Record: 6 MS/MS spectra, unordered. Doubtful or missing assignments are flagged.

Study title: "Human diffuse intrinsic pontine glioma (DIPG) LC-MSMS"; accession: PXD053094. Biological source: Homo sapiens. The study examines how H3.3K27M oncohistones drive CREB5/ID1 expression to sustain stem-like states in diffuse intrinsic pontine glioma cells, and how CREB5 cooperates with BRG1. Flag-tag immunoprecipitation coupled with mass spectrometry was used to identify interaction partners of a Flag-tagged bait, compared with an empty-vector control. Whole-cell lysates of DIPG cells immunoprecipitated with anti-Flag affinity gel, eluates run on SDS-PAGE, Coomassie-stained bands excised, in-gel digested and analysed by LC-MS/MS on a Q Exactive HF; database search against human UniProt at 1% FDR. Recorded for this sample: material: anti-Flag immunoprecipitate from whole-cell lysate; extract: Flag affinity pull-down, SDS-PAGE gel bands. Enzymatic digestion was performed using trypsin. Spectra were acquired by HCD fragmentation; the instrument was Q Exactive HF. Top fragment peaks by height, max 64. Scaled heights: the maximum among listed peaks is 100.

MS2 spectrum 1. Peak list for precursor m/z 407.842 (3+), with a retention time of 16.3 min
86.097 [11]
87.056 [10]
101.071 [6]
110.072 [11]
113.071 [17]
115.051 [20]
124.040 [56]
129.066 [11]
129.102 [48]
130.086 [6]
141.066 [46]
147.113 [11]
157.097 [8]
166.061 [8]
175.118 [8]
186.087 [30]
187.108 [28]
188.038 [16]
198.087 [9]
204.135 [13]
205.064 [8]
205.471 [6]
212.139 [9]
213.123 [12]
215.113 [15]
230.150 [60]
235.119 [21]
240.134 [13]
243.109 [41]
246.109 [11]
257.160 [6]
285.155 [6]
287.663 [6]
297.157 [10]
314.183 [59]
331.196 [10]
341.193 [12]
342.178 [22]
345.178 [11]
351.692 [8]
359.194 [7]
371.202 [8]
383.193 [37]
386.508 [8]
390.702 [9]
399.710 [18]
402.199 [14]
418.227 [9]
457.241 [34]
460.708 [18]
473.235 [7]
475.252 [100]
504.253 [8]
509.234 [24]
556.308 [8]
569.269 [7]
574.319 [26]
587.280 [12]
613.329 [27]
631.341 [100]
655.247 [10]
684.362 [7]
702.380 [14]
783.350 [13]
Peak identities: imm(H) = 110.072; y_1-H2O = 129.102; y_1-NH3 = 130.086; b_2-CH4SO = 141.066; y_1 = 147.113; y_2-NH3 = 187.108; y_2 = 204.135; b_2 = 205.064; y_3 = 341.193; precursor-CH4SO+++ = 386.508; y_7++ = 460.708; y_4 = 504.253; y_8++ = 509.234; y_5 = 655.247; y_6 = 783.350
Putative peptide: GM[Oxidation]PHKC[Trioxidation]YHGK (prob. 40%)

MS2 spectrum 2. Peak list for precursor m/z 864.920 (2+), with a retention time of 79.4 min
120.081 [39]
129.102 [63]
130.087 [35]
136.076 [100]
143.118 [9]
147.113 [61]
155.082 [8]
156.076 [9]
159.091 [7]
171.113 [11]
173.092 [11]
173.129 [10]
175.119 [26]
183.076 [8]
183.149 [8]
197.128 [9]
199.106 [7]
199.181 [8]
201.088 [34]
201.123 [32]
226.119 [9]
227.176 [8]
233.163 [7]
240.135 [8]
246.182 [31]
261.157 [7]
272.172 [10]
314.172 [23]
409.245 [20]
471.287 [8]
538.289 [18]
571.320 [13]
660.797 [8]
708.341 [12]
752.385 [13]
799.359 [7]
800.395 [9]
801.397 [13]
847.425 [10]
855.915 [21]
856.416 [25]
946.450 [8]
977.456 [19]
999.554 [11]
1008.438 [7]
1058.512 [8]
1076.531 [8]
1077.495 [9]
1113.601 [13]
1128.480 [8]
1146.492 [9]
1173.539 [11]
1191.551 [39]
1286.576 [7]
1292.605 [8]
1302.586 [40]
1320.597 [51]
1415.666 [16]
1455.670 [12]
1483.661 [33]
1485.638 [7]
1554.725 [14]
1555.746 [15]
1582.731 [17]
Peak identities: y_1-H2O = 129.102; y_1-NH3 = 130.087; imm(Y) = 136.076; int LG-CO = 143.118; y_1 = 147.113; int LG = 171.113; a_2 = 173.092; b_2-H2O = 183.076; int LL-CO = 199.181; b_2 = 201.088; int LL = 227.176; y_2 = 246.182; b_3 = 314.172; y_3 = 409.245; y_4 = 538.289; y_12++ = 708.341; y_6 = 752.385; y_14++ = 800.395; precursor-H2O++ = 855.915; precursor-NH3++ = 856.416; b_9 = 977.456; b_10-H2O = 1058.512; b_10 = 1076.531; y_9-H2O = 1128.480; y_9 = 1146.492; b_11-H2O = 1173.539; b_11 = 1191.551; a_12 = 1292.605; y_11 = 1302.586; b_12 = 1320.597; y_12 = 1415.666; a_13 = 1455.670; b_13 = 1483.661; a_14 = 1554.725; b_14 = 1582.731
Putative peptide: EALLGVQEDVDEYVK with a sodium ion in place of a proton (+21.982 Da); the site is not settled (prob. 90%)

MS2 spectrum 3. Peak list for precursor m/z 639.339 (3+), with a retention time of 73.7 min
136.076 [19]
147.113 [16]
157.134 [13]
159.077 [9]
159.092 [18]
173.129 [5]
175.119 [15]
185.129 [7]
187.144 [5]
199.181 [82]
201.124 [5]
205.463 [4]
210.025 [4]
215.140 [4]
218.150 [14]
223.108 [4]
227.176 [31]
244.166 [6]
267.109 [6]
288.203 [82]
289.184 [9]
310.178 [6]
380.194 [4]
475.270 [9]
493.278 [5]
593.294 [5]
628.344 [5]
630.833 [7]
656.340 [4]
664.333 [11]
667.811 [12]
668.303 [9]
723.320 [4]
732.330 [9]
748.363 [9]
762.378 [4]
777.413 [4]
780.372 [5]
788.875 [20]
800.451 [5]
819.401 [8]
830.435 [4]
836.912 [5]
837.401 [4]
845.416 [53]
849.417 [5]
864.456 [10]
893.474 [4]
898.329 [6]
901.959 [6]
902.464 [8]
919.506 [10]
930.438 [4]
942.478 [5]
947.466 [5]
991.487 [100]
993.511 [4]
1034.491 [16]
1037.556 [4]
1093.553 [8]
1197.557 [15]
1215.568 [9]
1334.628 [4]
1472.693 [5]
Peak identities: imm(Y) = 136.076; y_1 = 147.113; int AS = 159.077; imm(W) = 159.092; a_2 = 199.181; y_2-NH3 = 201.124; y_2 = 218.150; b_2 = 227.176; int EH = 267.109; y_3 = 289.184; int LEH = 380.194; y_4 = 475.270; int ILEH = 493.278; b_11++ = 628.344; y_11++ = 667.811; y_12-H2O++ = 723.320; y_12++ = 732.330; y_6 = 748.363; y_13++ = 788.875; y_7 = 819.401; y_14-NH3++ = 836.912; y_14++ = 845.416; y_15++ = 901.959; y_15++ isotope = 902.464; y_8-NH3 = 930.438; y_8 = 947.466; y_9 = 1034.491; y_10 = 1197.557
Putative peptide: LIILEHYSQASE[Carbamidomethyl]WAAK (prob. 90%)
Formula: C88H134N22O26 | Backbone bonds with an ion: 15 of 15

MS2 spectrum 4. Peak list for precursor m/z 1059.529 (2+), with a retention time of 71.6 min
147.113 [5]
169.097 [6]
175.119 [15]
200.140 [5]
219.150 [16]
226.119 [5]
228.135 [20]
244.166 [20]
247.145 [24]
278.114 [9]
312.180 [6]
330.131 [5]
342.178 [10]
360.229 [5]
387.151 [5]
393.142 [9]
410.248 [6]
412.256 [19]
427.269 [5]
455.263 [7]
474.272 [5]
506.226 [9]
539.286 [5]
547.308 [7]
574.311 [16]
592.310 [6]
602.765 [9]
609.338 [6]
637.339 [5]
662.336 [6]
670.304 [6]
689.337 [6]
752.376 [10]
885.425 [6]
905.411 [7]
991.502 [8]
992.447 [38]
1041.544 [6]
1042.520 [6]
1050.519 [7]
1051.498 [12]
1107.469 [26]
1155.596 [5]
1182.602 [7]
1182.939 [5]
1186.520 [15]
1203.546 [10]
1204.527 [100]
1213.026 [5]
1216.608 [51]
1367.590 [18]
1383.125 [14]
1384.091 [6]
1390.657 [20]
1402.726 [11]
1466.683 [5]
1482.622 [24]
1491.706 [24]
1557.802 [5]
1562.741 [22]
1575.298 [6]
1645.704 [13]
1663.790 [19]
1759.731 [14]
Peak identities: y_1 = 147.113; a_3 = 200.140; b_3 = 228.135; b_4 = 342.178; a_5 = 427.269; b_5 = 455.263; b_6-NH3 = 539.286; y_5 = 547.308; b_7-H2O = 609.338; y_6 = 662.336; int PQSELD = 670.304; y_9 = 991.502; precursor-H2O++ = 1050.519; y_11 = 1216.608; y_12 = 1390.657; y_13 = 1491.706; y_14 = 1562.741; y_15 = 1663.790
Putative peptide: GGINLTATC[Propionamide]PQSELDAETVK (prob. 90%)
Formula: C88H148N24O34S | Backbone bonds with an ion: 11 of 19

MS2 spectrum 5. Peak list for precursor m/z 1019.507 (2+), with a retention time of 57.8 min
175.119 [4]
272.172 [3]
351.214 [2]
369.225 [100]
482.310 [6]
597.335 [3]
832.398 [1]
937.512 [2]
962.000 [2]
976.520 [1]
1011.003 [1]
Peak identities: y_1 = 175.119; y_2 = 272.172; y_3-H2O = 351.214; y_3 = 369.225; y_4 = 482.310; precursor-NH3++ = 1011.003
Putative peptide: EVYMTMAYGKGDPLLPPR (prob. 35%); else DHENRLEALQQAQEIDK as its M+1 isotope (prob. 5%)
The fragments do not clearly separate these candidates.

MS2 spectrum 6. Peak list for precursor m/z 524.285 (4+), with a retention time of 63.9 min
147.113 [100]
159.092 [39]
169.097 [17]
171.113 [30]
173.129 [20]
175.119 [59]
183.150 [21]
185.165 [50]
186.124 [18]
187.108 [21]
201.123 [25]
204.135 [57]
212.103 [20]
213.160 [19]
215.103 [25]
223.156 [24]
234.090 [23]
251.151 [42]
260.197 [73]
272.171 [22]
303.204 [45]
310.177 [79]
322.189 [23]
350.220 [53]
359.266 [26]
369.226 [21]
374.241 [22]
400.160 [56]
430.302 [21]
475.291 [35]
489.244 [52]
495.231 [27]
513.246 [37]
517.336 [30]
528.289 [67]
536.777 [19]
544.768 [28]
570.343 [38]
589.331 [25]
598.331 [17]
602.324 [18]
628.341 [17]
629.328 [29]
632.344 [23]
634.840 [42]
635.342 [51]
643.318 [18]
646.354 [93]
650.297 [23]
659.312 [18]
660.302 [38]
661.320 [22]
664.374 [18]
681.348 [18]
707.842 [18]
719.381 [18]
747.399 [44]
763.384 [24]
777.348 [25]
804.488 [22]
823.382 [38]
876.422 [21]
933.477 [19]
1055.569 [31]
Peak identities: y_1 = 147.113; a_2 = 185.165; b_2 = 213.160; y_2 = 260.197; b_3 = 350.220; y_3 = 359.266; y_4 = 430.302; y_5 = 517.336; b_6 = 664.374
Putative peptide: VIHLSNLPH[Carbamidomethyl]SGYSDSAVLK (prob. 45%); else VIHLSNLPHSGYSD[Carbamidomethyl]SAVLK (prob. 20%)
The site of the modification is ambiguous.